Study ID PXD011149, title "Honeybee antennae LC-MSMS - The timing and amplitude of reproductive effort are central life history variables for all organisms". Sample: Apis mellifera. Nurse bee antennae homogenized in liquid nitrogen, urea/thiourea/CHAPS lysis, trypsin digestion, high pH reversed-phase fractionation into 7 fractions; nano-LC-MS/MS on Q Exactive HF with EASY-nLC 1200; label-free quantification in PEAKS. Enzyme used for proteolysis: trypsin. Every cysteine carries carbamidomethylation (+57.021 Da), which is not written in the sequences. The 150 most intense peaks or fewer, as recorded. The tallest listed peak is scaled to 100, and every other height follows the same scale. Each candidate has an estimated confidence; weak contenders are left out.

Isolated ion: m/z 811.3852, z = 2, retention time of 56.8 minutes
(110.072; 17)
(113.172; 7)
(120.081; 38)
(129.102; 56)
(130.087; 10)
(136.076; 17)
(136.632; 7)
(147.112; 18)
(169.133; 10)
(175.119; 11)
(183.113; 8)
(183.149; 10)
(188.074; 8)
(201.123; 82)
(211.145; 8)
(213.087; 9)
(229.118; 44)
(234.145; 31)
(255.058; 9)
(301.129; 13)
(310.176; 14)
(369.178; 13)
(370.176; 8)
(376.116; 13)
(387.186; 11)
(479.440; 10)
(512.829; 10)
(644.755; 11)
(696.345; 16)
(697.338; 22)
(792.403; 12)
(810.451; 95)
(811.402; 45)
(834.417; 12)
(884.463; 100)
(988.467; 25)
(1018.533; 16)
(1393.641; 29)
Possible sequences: {"DIMEDAIEDKLDSK": "90%"}
Modifications: none; Theoretical neutral mass: 1620.7553 Da; Explained intensity: 38%; Bond coverage: 5 of 13; Organism: Apis mellifera; Neutral mass: 1620.756 Da
Fragment ions: 147.11 = y1; 234.15 = y2; 834.42 = y7; 1018.53 = y9; 1393.64 = y12; 697.34 = y12(2+); 229.12 = b2; 129.10 = y1-18; 130.09 = y1-17; 201.12 = a2; 376.12 = int MED